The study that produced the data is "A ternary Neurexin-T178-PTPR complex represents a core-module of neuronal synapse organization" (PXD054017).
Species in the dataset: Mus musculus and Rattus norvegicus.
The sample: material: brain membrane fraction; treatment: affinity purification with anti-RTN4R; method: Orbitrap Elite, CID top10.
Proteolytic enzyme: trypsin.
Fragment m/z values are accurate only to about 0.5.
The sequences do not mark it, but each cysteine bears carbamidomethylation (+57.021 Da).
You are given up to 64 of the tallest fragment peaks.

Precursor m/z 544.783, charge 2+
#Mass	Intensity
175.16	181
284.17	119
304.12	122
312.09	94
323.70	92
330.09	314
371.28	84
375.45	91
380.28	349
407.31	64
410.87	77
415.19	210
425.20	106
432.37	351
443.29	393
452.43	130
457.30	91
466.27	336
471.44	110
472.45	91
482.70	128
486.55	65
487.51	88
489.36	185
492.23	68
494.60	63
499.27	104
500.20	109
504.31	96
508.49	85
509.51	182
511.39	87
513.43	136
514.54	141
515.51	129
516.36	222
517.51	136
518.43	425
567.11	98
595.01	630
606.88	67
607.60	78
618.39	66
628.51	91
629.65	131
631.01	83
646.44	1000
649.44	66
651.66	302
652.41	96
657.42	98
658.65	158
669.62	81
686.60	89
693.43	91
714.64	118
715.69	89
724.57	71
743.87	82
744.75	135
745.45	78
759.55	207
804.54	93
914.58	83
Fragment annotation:
175.16	y1
304.12	y2
312.09	b3-H2O
323.70	y5²⁺
330.09	b3
380.28	y6²⁺
415.19	a4 or y3-NH3
425.20	b4-H2O
432.37	y3
443.29	b4
466.27	y8²⁺
516.36	y4-NH3
646.44	y5
657.42	b6
759.55	y6
914.58	b8 or y8-NH3
Peptide: (fo)-EGDLLTKER (prob. 90%)
Modified residues: formylation on the N-terminus | Molecular formula: C45H77N13O18 | Cleavages seen: 6 of 8